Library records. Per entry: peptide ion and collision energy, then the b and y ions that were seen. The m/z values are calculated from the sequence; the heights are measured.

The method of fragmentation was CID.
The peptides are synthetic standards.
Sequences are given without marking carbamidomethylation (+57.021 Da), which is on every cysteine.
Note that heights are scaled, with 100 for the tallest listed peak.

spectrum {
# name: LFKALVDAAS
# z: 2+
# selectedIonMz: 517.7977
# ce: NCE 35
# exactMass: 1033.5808
177.087,6 y_2
248.124,2 y_3
261.160,10 b_2
287.192,1 b_5++
336.726,1 b_6++
363.151,19 y_4
387.721,1 y_8++
389.255,9 b_3
460.292,7 b_4
461.256,2 y_9++
462.219,21 y_5
465.276,100 b_9++
573.376,49 b_5
575.304,5 y_6
646.341,11 y_7
672.444,72 b_6
774.436,27 y_8
787.471,18 b_7
858.508,40 b_8
921.504,2 y_9
929.545,24 b_9
}

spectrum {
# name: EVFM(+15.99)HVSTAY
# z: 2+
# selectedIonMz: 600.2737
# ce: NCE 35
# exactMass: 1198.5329
182.081,47 y_1
229.118,8 b_2
253.118,34 y_2
339.166,1 y_6++
354.166,20 y_3
376.187,1 b_3
380.178,1 b_6++
441.198,17 y_4
474.218,12 b_8++
486.218,30 y_8++
509.737,100 b_9++
523.222,3 b_4
535.752,2 y_9++
540.266,6 y_5
660.281,4 b_5
677.325,11 y_6
759.349,27 b_6
824.361,10 y_7
846.381,33 b_7
947.429,29 b_8
971.429,33 y_8
1018.466,68 b_9
1070.498,1 y_9
}

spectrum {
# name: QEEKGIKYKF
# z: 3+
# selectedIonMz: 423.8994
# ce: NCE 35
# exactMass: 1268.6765
166.086,50 y_1
229.126,1 y_3++
258.108,5 b_2
258.127,5 b_4++
293.173,8 y_4++
294.181,4 y_2
343.179,4 b_6++
349.715,12 y_5++
378.226,50 y_6++
387.151,10 b_3
407.227,14 b_7++
442.274,97 y_7++
457.245,10 y_3
488.759,6 b_8++
506.795,26 y_8++
515.246,18 b_4
552.806,100 b_9++
571.316,9 y_9++
572.267,2 b_5
585.340,13 y_4
685.352,1 b_6
698.424,3 y_5
755.445,4 y_6
813.446,1 b_7
883.540,1 y_7
976.510,1 b_8
}

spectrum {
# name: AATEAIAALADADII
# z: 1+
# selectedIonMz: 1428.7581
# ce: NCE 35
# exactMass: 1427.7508
557.293,1 b_6
628.330,3 b_7
699.367,6 b_8
730.398,1 y_7
801.435,2 y_8
812.451,18 b_9
872.472,1 y_9
883.488,14 b_10
985.556,1 y_10
998.515,12 b_11
1056.594,1 y_11
1069.552,22 b_12
1184.579,67 b_13
1185.636,6 y_12
1297.663,100 b_14
}

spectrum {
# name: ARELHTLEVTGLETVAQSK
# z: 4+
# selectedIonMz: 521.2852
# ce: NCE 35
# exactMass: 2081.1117
147.113,1 y_1
179.098,1 b_3++
217.124,3 y_4++
228.146,1 b_2
234.145,7 y_2
235.640,4 b_4++
266.658,3 y_5++
304.169,5 b_5++
317.182,14 y_6++
317.507,14 b_8+++
350.529,1 b_9+++
357.188,10 b_3
362.203,9 y_3
381.703,3 y_7++
403.219,2 b_11+++
411.235,5 b_7++
433.241,100 y_4
438.245,4 y_8++
440.914,20 b_12+++
466.756,2 y_9++
470.272,4 b_4
475.756,11 b_8++
483.928,34 b_13+++
517.611,1 b_14+++
525.291,6 b_9++
532.309,19 y_5
550.633,47 b_15+++
566.814,10 y_11++
574.312,13 b_16+++
575.814,11 b_10++
575.984,11 y_16+++
604.325,42 b_11++
607.331,7 b_5
616.999,7 b_17+++
618.998,1 y_17+++
631.335,6 y_12++
633.357,21 y_6
646.009,13 b_18+++
660.867,31 b_12++
708.379,1 b_6
725.388,36 b_13++
762.399,7 y_7
775.912,29 b_14++
821.463,1 b_7
875.483,2 y_8
}

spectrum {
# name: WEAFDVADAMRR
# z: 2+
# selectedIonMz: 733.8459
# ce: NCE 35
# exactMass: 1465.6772
316.129,17 b_2
331.220,2 y_2
360.185,3 y_6++
387.166,15 b_3
409.719,51 y_7++
462.261,2 y_3
467.232,9 y_8++
533.298,89 y_4
534.235,25 b_4
540.766,5 y_9++
576.285,100 y_10++
640.806,9 y_11++
646.790,3 b_11++
648.325,10 y_5
649.262,22 b_5
719.362,8 y_6
748.330,9 b_6
818.430,38 y_7
819.367,18 b_7
933.457,4 y_8
934.394,33 b_8
1005.431,1 b_9
1080.526,3 y_9
1136.472,2 b_10
1151.563,4 y_10
1292.573,14 b_11
}

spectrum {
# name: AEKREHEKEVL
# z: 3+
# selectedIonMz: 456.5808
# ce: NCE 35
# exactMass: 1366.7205
132.102,3 y_1
201.087,4 b_2
231.170,1 y_2
243.145,1 b_4++
307.666,12 b_5++
309.179,1 y_5++
360.213,4 y_3
376.196,7 b_6++
377.708,48 y_6++
488.308,2 y_4
520.280,2 y_8++
569.286,15 b_9++
584.328,38 y_9++
614.326,2 b_5
617.350,1 y_5
618.820,100 b_10++
648.849,6 y_10++
754.409,2 y_6
880.427,1 b_7
1039.553,1 y_8
}

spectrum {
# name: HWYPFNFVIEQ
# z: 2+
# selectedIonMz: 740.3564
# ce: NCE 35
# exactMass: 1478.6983
276.119,4 y_2
324.146,1 b_2
366.169,1 b_5++
389.203,5 y_3
423.190,1 b_6++
487.209,15 b_3
488.271,10 y_4
546.259,10 b_8++
584.262,12 b_4
602.801,25 b_9++
635.340,8 y_5
667.322,21 b_10++
731.330,100 b_5
749.383,3 y_6
845.373,6 b_6
992.441,15 b_7
993.504,20 y_8
1091.510,18 b_8
1156.567,2 y_9
1204.594,40 b_9
1333.636,19 b_10
}